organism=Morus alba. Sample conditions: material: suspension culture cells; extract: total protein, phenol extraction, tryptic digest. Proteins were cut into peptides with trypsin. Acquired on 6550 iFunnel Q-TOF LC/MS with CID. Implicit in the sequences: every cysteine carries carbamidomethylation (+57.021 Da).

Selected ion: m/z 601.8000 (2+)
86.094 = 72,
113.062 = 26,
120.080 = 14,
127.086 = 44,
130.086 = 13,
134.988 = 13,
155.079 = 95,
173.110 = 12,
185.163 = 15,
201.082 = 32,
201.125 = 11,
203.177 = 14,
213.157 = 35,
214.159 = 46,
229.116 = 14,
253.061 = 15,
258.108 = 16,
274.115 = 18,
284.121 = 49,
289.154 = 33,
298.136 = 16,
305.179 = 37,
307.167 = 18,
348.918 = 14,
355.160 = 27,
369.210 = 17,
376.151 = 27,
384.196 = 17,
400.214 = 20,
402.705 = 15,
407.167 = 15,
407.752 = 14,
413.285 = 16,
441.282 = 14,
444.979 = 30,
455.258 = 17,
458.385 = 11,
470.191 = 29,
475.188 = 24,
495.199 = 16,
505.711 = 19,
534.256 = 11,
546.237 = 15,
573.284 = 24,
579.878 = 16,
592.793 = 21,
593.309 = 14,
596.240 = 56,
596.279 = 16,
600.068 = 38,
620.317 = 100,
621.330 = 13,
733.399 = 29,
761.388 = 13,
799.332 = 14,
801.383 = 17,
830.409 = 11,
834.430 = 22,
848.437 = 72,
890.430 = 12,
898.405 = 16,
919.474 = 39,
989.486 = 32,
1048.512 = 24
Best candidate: GPEADISEVTGK
Assignment confidence: 0.99
Mods: none; Molecular formula: C50H83N13O21; Theoretical neutral mass: 1201.5826 Da; Matched intensity: 46%; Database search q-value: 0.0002; From protein: Signal recognition particle 9 kDa protein (L484_005758, W9S0N8); Precursor neutral mass: 1201.585 Da
Identified fragments:
| m/z | ion |
|---|---|
| 86.094 | immonium L/I |
| 127.086 | a2 |
| 130.086 | y1-NH3 |
| 155.079 | b2 |
| 229.116 | internal-DI |
| 284.121 | b3 |
| 298.136 | internal-PEA |
| 305.179 | y3 |
| 355.160 | b4 |
| 470.191 | b5 |
| 573.284 | y11++ |
| 592.793 | prec-H2O++ |
| 620.317 | y6 |
| 733.399 | y7 |
| 799.332 | b8 |
| 830.409 | y8-H2O |
| 848.437 | y8 |
| 898.405 | b9 |
| 919.474 | y9 |
| 1048.512 | y10 |